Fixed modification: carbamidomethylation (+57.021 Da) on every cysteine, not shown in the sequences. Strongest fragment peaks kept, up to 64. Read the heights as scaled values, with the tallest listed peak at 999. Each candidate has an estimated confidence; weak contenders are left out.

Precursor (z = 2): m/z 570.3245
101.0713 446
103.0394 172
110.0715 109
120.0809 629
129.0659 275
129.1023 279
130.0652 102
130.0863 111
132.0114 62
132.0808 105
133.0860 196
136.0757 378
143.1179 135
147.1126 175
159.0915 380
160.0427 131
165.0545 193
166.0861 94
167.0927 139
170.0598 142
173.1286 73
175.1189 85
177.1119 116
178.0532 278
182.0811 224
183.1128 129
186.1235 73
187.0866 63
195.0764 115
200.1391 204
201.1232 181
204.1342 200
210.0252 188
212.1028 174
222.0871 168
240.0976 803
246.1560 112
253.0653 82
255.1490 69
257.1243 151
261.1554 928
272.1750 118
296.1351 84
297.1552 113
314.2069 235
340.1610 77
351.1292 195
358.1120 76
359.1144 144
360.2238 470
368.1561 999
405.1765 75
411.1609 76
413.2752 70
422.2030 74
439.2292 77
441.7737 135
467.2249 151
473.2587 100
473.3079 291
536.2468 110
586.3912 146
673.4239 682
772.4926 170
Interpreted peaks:
  101.0713 imm(Q)
  129.1023 y1-H2O
  130.0863 y1-NH3
  147.1126 y1
  173.1286 internal-SL-CO
  183.1128 internal-SL-H2O
  186.1235 y2-H2O
  201.1232 internal-SL
  204.1342 y2
  212.1028 a2
  222.0871 b2-H2O
  240.0976 b2
  257.1243 internal-QQ
  261.1554 y3
  314.2069 internal-SLL
  340.1610 a3
  351.1292 b3-NH3
  360.2238 y4
  368.1561 b3
  413.2752 internal-VSLL
  439.2292 a4
  441.7737 y9-H2O++
  467.2249 b4
  473.3079 y5
  536.2468 b5-H2O
  586.3912 y6
  673.4239 y7
  772.4926 y8
Interpretation: (pyro)-QQQVSLLVGGK
Confidence: 0.99
Modifications: cyclisation to pyroglutamate on the N-terminus; Molecular formula: C50H86N14O16; Calculated mass: 1138.6346 Da; Intensity explained: 58%; Residues the ladder does not order: Q1-Q2

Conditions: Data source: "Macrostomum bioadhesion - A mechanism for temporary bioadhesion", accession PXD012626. This sample is of Macrostomum lignano origin. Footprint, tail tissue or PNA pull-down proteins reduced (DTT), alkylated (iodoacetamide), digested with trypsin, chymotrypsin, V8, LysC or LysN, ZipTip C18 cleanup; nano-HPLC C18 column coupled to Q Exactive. The sample: strain: DV1; material: adhesive footprints. Protease: trypsin. How were the spectra acquired? On Q Exactive, using HCD.